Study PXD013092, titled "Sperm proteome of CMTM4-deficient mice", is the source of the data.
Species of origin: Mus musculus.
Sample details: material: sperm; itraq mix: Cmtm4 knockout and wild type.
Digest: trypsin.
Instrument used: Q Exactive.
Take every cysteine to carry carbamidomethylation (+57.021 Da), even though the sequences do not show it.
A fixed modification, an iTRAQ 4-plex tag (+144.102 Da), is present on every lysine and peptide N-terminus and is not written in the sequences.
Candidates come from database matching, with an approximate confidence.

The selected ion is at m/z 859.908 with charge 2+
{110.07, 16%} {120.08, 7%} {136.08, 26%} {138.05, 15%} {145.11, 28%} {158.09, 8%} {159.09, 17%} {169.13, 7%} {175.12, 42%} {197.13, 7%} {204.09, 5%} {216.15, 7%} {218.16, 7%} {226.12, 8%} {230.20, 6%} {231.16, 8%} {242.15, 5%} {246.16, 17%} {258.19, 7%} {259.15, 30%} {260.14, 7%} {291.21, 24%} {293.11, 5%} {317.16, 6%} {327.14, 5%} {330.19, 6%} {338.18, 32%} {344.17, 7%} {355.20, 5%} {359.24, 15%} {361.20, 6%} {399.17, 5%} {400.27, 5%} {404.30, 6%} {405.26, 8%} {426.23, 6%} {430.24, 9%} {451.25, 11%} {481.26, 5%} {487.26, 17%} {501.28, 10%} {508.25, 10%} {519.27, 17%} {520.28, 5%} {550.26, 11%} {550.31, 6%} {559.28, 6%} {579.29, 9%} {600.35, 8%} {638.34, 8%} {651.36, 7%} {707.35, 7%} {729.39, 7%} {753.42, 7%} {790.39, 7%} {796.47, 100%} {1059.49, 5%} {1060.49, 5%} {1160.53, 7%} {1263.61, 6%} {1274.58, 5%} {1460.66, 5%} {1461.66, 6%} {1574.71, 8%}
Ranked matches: {"NWNTTFYEGTWR": "99%"}
PTMs: only the fixed ones
Matched intensity: 32%
Backbone bonds with an ion: 7 of 11
Protein: Calpain-1 catalytic subunit (Capn1, O35350)
Order not shown by the fragments: T5-E8, G9-T10
Matched peaks: 120.08 imm F, 136.08 imm Y, 145.11 cleaved tag, 158.09 y1-NH3, 159.09 imm W, 175.12 y1, 231.16 a1, 259.15 b1, 344.17 y2-NH3, 361.20 y2, 519.27 y4, 559.28 b3, 1059.49 y8, 1060.49 y8 isotope, 1160.53 y9, 1274.58 y10, 1460.66 y11, 1461.66 y11 isotope